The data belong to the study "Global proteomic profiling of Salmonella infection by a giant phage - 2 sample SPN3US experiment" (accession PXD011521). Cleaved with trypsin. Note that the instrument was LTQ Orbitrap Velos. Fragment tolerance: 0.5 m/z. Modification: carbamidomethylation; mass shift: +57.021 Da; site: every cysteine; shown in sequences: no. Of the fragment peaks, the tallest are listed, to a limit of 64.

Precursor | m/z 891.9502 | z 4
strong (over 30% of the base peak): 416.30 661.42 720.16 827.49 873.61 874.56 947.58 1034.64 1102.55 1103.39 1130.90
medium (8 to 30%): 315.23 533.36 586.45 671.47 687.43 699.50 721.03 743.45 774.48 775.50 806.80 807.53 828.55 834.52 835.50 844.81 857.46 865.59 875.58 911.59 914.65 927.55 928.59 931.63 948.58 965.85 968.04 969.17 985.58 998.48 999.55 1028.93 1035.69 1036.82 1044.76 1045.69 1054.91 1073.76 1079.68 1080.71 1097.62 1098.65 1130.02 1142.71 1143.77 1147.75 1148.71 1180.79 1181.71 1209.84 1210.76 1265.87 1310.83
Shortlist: {"FIPVDVYIPGCPPRPEAYM[Oxidation]QALM[Oxidation]LLQESIGK": "98%"}
Modified residues: oxidation on M19 and oxidation on M23
Elemental formula: C162H254N38O46S3
Theoretical neutral mass: 3563.7867 Da
Mass error: -4.2 ppm
Matched intensity: 28%
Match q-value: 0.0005
Measured neutral mass: 3563.772 Da
Residues whose order the peaks leave open: F1-I2, P3-V6, G10-Y18, M19-A21, M23-L24, E27-K31
Peak assignments: 533.36 -> y5; 661.42 -> y6; 671.47 -> b6; 774.48 -> y7; 775.50 -> y7 iso1; 834.52 -> b7; 873.61 -> y23 3+; 947.58 -> b8; 948.58 -> b8 iso1; 965.85 -> y25 3+; 1034.64 -> y9; 1035.69 -> y9 iso1; 1036.82 -> b18 2+; 1044.76 -> b9; 1102.55 -> y29 3+; 1147.75 -> y10; 1209.84 -> b21 2+